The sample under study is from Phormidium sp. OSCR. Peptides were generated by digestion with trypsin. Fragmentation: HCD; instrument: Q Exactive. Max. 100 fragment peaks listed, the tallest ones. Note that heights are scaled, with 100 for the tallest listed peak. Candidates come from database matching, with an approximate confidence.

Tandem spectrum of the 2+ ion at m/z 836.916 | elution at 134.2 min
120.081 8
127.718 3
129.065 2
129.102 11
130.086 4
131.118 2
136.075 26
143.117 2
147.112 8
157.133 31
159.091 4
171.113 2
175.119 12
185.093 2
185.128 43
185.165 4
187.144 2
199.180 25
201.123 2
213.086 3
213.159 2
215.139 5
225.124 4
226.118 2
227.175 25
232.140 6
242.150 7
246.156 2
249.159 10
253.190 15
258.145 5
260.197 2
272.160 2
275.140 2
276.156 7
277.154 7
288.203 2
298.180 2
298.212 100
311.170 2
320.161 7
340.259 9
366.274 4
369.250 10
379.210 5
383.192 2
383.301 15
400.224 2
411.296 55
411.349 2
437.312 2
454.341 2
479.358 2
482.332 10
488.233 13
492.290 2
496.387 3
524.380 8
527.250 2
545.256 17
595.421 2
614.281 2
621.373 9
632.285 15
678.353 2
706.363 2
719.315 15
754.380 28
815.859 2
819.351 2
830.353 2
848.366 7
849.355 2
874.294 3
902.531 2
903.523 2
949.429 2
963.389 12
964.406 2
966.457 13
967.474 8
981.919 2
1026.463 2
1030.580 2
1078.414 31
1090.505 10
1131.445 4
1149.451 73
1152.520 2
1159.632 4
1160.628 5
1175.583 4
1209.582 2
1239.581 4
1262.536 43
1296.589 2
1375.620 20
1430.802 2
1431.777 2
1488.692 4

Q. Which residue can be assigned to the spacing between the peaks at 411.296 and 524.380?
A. Observed 113.084, residue mass 113.084, matched to leucine or isoleucine (L/I).

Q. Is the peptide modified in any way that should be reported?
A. Modifications to report: none.

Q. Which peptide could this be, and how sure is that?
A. AIILLADDESSGPDEK
Confidence in the match: 0.99
Lower-ranked matches: none close

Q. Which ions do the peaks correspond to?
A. y1 +K = 147.112; y2 +E = 276.156; y4 +PD = 488.233; y5 +G = 545.256; y6 +S = 632.285; y7 +S = 719.315; y8 +E = 848.366; y9 +D = 963.389; y10 +D = 1078.414; y11 +A = 1149.451; y12 +L = 1262.536; y13 +L = 1375.620; y14 +I = 1488.692; b2 +AI = 185.128; b3 +I = 298.212; b4 +L = 411.296; b5 +L = 524.380; b6 +A = 595.421; y1-H2O = 129.102; y1-NH3 = 130.086; y2-H2O = 258.145; y5-H2O = 527.250; y6-H2O = 614.281; y8-H2O = 830.353; y11-H2O = 1131.445; a2 = 157.133; a4 = 383.301; a5 = 496.387; PD-CO internal = 185.093; II-CO internal = 199.180; PD internal = 213.086; II internal = 227.175; IIL internal = 340.259